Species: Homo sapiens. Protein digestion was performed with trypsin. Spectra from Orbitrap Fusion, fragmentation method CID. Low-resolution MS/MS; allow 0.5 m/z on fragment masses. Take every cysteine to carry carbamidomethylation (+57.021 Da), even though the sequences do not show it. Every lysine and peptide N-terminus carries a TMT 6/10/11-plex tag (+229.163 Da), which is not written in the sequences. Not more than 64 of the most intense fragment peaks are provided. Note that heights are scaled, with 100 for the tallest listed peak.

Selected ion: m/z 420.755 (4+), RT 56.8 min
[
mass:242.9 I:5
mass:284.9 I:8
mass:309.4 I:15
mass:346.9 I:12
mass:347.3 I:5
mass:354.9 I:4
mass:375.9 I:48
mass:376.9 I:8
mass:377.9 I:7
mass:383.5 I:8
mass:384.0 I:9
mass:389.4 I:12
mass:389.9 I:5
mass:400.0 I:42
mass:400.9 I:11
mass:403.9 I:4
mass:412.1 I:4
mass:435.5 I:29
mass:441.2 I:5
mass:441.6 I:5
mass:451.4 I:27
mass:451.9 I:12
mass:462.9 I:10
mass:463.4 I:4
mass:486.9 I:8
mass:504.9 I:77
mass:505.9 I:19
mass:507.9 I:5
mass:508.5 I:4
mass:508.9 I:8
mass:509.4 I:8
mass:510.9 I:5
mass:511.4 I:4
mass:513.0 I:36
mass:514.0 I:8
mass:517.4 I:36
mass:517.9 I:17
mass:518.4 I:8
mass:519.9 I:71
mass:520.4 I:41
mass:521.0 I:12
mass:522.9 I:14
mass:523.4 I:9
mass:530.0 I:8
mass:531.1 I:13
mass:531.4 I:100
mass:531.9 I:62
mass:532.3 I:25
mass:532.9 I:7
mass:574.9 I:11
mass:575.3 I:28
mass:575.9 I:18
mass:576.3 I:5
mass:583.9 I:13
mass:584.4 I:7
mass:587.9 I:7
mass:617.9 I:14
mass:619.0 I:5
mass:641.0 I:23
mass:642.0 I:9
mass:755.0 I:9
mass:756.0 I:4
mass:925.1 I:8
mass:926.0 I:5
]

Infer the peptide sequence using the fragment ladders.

Precursor record: m/z 420.755 | charge 4+ | neutral mass 1678.991 Da.

y series read C-terminus first; origin at water plus a proton (19.018):
y1 375.9: +356.9 = K(+229.16)
y2 504.9: +129.0 = E
y3 617.9: +113.0 = L/I
y4 755.0: +137.1 = H
Step from the last y ion to MH+: 925.0 = an open gap

From a start of one proton (1.007), the b ions read from the N-terminal end:
b2 400.0: +399.0 = a gap that fits A + V, or G + L/I, after taking off the terminal +229.16 (order open)
b3 513.0: +113.0 = L/I
b4 641.0: +128.0 = Q
b6 925.1: +284.1 = a gap that fits F + H, or H + M(+15.99), or Q + R (order open)

Partial sequence: <399.0>LQ<284.1>HLEK. Mass does not tell L from I, so L stands for either.

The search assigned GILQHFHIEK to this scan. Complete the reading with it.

Gap 399.0 -> (tmt)-GI (399.268)
Gap 284.1 -> HF (284.127)
Whole peptide: calculated 1678.992 Da, measured 1678.991.

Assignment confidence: confident, 99%
Peak assignments: 375.9 [y1+] | 504.9 [y2+] | 617.9 [y3+] | 309.4 [y3++] | 755.0 [y4+] | 451.4 [y5++] | 519.9 [y6++] | 583.9 [y7++] | 400.0 [b2+] | 513.0 [b3+] | 641.0 [b4+] | 389.4 [b5++] | 925.1 [b6+] | 462.9 [b6++] | 531.4 [b7++] | 435.5 [b9+++] | 486.9 [y2-H2O+] | 376.9 [y1+ 13C] | 400.9 [b2+ 13C] | 505.9 [y2+ 13C] | 514.0 [b3+ 13C] | 619.0 [y3+ 13C] | 642.0 [b4+ 13C] | 756.0 [y4+ 13C] | 926.0 [b6+ 13C]